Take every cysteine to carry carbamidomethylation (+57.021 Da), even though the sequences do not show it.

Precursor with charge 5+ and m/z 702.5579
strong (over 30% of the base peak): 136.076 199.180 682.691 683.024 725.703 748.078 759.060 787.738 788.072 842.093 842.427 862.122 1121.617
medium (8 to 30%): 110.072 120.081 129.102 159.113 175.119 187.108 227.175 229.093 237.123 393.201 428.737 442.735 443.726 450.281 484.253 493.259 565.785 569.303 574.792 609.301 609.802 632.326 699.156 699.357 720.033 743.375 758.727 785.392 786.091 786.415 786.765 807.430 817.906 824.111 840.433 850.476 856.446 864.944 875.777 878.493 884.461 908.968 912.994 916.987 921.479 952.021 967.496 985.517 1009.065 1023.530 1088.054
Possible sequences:
  IKHYAGDVTYSVEGFIDKNRDFLFQDFKR (prob. 99%)
Elemental formula: C162H238N42O46
Error: -1.3 ppm
Source protein: Unconventional myosin-Ig (MYO1G, B0I1T2)
Species: Homo sapiens
Precursor neutral mass: 3507.753 Da
Stretches of unproven order: I1-D7, G14-F15, K18-L23, F24-D26, F27-K28
Peak identities: 110.072 immonium H, 120.081 immonium F, 136.076 immonium Y, 159.113 int. SV-CO, 175.119 y1, 187.108 int. SV, 393.201 b7(2+), 442.735 b8(2+), 450.281 y3, 484.253 b9-H2O(2+), 493.259 b9(2+), 565.785 b10-H2O(2+), 574.792 b10(2+), 609.301 b11-H2O(2+), 609.802 b11-H2O(2+) isotope, 682.691 y16(3+), 683.024 y16(3+) isotope, 699.156 p-NH3(5+), 699.357 p-NH3(5+) isotope, 725.703 y17(3+), 758.727 y18(3+), 759.060 y18(3+) isotope, 785.392 b7, 787.738 y19(3+), 788.072 y19(3+) isotope, 807.430 y12(2+), 840.433 y6, 842.093 y20(3+), 842.427 y20(3+) isotope, 864.944 y13(2+), 875.777 y21(3+), 884.461 b8, 921.479 y14(2+), 967.496 b9-H2O, 985.517 b9, 1023.530 y16(2+), 1088.054 y17(2+)

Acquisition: Biological source: Homo sapiens. Sample details: extract: whole proteome; method: triplex SILAC (light/medium/heavy), basic reversed-phase fractionation, Q Exactive; silac mix: light DMSO, medium lenalidomide 1 uM, heavy lenalidomide 10 uM; fraction: 03. Digestion of the proteins employed trypsin. Note that fragmentation was by HCD.